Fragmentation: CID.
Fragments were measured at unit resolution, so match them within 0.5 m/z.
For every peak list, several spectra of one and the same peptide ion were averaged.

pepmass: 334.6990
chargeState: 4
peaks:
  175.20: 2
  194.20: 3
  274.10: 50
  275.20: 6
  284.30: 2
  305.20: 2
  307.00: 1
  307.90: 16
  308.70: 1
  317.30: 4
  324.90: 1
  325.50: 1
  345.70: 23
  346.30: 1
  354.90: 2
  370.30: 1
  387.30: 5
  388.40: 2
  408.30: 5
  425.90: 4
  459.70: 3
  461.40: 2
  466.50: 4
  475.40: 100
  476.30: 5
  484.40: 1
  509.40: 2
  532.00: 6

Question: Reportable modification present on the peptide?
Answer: Negative.

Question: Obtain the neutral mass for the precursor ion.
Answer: Neutral mass = 4 × (m/z − 1.00728) = 1334.767 Da.

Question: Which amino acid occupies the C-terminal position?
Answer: Arginine, symbol R.

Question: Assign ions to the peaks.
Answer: 175.20 is y1, 194.20 is y3(2+), 274.10 is y2, 307.90 is y5(2+), 387.30 is y3, 388.40 is y3+i, 425.90 is b7(2+), 475.40 is b8(2+), 532.00 is b9(2+)

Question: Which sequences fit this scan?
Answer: INDKHIEVIVR [99%]

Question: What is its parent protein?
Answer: DNA-directed RNA polymerase subunit beta' (rpoC, P0A8T7), residues 1248 to 1258.

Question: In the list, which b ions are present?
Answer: b7, b8 and b9.

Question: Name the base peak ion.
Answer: m/z 475.40 is assigned as b8(2+), that is, the first 8 residues (INDKHIEV), charge 2+.

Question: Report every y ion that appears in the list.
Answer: y1, y2, y3 and y5.